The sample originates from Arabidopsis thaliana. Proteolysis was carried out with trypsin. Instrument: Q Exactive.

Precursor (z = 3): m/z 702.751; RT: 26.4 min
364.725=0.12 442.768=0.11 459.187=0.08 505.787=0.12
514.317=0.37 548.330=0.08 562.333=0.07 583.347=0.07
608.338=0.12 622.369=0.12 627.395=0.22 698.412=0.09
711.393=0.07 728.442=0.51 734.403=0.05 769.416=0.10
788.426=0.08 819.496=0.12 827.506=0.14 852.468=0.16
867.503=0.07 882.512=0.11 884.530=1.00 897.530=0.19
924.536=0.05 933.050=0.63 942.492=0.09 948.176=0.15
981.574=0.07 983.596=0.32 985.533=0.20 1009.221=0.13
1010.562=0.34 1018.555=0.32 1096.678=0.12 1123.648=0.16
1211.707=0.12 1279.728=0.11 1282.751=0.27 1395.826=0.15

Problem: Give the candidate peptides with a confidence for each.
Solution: LQAGVNKLADLVGVTLGPKGR 99%

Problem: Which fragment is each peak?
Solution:
mz,ion
364.725,y7(2+)
442.768,y9(2+)
505.787,b10(2+)
514.317,y5
562.333,b11(2+)
622.369,y19(3+)
627.395,y6
698.412,y14(2+)
728.442,y7
819.496,y16(2+)
827.506,y8
867.503,y9-17
884.530,y9
897.530,y18(2+)
924.536,y19-17(2+)
933.050,y19(2+)
983.596,y10
1010.562,b10
1096.678,y11
1123.648,b11
1211.707,y12
1279.728,b13
1282.751,y13
1395.826,y14